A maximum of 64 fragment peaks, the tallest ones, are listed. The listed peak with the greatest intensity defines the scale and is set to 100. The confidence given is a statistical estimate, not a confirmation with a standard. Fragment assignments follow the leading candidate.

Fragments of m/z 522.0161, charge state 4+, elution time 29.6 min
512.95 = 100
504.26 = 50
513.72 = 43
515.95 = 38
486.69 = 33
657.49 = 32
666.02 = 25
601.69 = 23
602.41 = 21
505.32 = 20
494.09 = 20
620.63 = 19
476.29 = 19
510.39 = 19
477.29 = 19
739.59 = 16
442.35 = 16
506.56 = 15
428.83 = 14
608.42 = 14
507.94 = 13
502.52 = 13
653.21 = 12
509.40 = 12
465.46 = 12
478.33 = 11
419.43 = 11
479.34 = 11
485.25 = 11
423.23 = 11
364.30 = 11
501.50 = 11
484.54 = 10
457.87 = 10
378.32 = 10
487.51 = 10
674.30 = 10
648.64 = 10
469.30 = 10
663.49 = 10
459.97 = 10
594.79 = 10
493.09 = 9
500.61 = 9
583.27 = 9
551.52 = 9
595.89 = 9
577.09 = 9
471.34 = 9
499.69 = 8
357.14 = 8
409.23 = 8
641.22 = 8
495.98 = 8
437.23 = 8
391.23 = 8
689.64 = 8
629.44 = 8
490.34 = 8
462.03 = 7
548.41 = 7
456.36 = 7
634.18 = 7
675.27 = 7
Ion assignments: 674.30: y6, 486.69: y9^2, 551.52: y10^2, 666.02: y12^2, 739.59: y13^2, 608.42: b5, 548.41: b9-H2O^2
Possible identities:
  PELHMFQTEGKIGNQVEK	0.99
Modified residues: none
Calculated mass: 2084.0361 Da
Intensity explained: 12%
Backbone bonds with an ion: 5 of 17
Observed mass: 2084.035 Da
Peptide ends: one end was not made by the enzyme

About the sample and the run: Sample conditions: run type: standard; material: synthetic tryptic peptide pool. These are CID spectra acquired on Orbitrap Fusion ETD. Fragment masses are of low resolution, good to about 0.5 m/z. Material: synthetic peptides.